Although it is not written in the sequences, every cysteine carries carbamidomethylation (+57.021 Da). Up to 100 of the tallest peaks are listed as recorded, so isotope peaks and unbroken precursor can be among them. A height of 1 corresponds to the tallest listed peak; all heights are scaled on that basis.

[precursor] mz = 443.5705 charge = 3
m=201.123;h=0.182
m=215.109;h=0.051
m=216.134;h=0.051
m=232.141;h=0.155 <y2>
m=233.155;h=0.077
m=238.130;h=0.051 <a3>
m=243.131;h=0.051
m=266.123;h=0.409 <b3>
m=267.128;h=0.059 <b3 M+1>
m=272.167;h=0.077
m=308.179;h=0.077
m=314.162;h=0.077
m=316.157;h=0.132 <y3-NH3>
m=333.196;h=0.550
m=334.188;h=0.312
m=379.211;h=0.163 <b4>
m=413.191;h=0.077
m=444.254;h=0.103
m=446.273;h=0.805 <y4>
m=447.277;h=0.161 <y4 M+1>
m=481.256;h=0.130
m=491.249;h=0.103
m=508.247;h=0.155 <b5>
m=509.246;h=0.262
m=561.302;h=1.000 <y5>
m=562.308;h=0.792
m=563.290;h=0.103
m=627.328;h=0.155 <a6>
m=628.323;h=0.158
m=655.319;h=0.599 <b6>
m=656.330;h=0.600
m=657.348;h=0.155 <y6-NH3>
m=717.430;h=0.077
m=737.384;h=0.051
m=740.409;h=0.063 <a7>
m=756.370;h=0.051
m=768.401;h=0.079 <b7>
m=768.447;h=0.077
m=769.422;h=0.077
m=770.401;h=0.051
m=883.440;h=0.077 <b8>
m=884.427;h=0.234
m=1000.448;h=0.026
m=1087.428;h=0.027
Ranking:
1. AGHLEFIDITGR (0.99)
PTMs: none; Monoisotopic mass: 1327.6884 Da; Mass error: +0.9 ppm; Explained intensity: 48%; Backbone bonds with an ion: 7 of 11; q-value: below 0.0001; Source protein: Glutaredoxin-1 (glrx, A0A060W4C7); Protein's organism: Oncorhynchus mykiss; Precursor neutral mass: 1327.690 Da; Order not shown by the fragments: A1-H3, I9-T10, G11-R12

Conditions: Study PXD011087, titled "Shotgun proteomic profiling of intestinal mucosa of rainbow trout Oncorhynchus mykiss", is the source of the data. Origin (species): Oncorhynchus mykiss. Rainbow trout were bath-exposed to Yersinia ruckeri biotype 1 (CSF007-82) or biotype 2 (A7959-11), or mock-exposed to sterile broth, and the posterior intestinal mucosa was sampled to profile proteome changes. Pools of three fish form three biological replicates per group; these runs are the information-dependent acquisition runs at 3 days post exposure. Experimental condition: material: posterior intestinal mucosa; treatment: Yersinia ruckeri biotype 1 (CSF007-82) bath exposure; time: 3 days post exposure; extract: FASP tryptic digest. The proteins were cleaved with trypsin. What were the spectra measured on? TripleTOF 5600.